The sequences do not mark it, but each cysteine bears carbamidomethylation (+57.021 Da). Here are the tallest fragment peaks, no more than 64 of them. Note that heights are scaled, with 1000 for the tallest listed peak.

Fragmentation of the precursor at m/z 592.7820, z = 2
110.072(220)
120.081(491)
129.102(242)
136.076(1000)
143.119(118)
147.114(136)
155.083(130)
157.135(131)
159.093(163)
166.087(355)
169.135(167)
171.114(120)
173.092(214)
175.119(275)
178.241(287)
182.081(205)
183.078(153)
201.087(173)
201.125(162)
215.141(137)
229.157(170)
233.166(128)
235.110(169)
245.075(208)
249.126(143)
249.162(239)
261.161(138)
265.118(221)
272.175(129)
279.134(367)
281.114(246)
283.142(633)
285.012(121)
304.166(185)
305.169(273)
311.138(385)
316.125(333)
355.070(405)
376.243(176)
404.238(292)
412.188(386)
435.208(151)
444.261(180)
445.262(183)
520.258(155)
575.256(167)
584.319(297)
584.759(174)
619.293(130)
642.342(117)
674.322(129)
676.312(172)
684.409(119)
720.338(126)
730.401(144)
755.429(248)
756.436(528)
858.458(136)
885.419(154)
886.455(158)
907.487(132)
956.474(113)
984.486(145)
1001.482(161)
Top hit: EAVAEHGPIDF [0.65]
Peak assignments: 166.087 = y1; 281.114 = y2; 885.419 = y8; 984.486 = y9; 201.087 = b2; 183.078 = b2-H2O; 619.293 = b6-H2O; 676.312 = b7-H2O; 886.455 = b9-H2O; 1001.482 = b10-H2O; 173.092 = a2; 110.072 = imm H; 120.081 = imm F

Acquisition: Organism: Moorella thermoacetica ATCC 39073. Recorded for this sample: strain: ATCC 39073. Proteins were cut into peptides with trypsin. The peptide ions were fragmented by HCD; the mass spectrometer was Orbitrap Fusion Lumos.